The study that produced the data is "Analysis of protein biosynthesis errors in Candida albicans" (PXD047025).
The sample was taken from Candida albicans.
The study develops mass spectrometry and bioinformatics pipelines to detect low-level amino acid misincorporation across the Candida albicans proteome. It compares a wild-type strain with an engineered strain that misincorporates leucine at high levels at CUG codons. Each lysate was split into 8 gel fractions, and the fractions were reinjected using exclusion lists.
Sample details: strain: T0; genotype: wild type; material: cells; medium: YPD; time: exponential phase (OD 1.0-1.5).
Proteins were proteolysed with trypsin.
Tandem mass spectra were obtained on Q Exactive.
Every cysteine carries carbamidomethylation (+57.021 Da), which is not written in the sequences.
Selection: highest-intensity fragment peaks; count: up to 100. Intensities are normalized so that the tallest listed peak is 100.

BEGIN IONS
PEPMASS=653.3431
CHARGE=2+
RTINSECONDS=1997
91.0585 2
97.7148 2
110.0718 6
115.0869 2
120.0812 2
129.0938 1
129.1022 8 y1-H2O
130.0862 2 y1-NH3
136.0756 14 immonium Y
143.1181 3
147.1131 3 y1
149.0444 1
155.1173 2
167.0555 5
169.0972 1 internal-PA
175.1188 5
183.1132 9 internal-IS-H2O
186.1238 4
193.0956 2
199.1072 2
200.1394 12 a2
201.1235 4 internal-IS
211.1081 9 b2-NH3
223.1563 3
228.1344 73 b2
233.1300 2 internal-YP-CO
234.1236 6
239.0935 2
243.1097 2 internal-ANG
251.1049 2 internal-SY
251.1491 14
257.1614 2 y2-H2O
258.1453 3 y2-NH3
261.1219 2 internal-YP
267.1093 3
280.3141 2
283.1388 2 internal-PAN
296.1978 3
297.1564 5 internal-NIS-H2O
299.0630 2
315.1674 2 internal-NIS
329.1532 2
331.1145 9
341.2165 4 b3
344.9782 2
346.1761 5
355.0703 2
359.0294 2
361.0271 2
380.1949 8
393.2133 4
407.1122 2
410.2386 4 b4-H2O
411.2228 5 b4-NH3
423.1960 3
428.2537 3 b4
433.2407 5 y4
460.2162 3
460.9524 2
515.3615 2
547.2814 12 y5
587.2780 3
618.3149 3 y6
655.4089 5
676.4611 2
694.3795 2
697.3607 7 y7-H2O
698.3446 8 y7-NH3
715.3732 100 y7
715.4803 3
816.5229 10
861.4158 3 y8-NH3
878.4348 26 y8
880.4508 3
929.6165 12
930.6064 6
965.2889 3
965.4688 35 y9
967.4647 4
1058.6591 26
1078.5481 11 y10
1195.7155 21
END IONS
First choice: LNISYPANGTQK (confidence 99%)
Mods: none
Formula: C57H92N16O19
Monoisotopic mass: 1304.6725 Da
Mass error: -0.6 ppm
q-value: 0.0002
Source protein: Small ribosomal subunit protein eS6 (RPS6A, A0A1D8PL99)
Organism: Candida albicans
Order taken from the database: L1-N2, G9-Q11